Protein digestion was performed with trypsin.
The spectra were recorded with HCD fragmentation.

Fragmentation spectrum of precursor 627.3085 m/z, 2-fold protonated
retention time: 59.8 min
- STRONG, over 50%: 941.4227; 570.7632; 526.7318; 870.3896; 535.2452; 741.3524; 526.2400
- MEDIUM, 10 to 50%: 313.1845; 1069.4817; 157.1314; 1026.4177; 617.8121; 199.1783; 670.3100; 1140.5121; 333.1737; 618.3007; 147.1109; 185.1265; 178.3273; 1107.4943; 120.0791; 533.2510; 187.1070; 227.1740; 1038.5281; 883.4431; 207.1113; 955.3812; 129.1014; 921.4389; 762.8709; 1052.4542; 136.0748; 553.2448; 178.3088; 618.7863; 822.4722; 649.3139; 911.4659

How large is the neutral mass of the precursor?
M = (m/z − 1.00728) × 2 = 1252.602 Da.

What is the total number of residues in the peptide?
Residues: 12.

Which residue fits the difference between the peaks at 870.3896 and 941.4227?
The gap equals 71.0331 and corresponds to alanine (A), which has a residue mass of 71.0371.

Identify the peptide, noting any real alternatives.
1) IAQAEAHAEADK | very high, 99%

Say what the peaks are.
y1-H2O (129.1014) | y1 (147.1109) | a2 (157.1314) | b2 (185.1265) | b3 (313.1845) | y3 (333.1737) | y10-H2O^2 (526.2400) | y10-NH3^2 (526.7318) | y5 (533.2510) | y10^2 (535.2452) | y11^2 (570.7632) | precursor-H2O^2 (618.3007) | precursor-NH3^2 (618.7863) | y6 (670.3100) | y7 (741.3524) | y8 (870.3896) | b9 (921.4389) | y9 (941.4227) | y10-NH3 (1052.4542) | y10 (1069.4817) | b11 (1107.4943) | y11 (1140.5121)

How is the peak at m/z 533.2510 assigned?
The m/z 533.2510 peak is y5, meaning the last 5 residues (AEADK), charge 1+.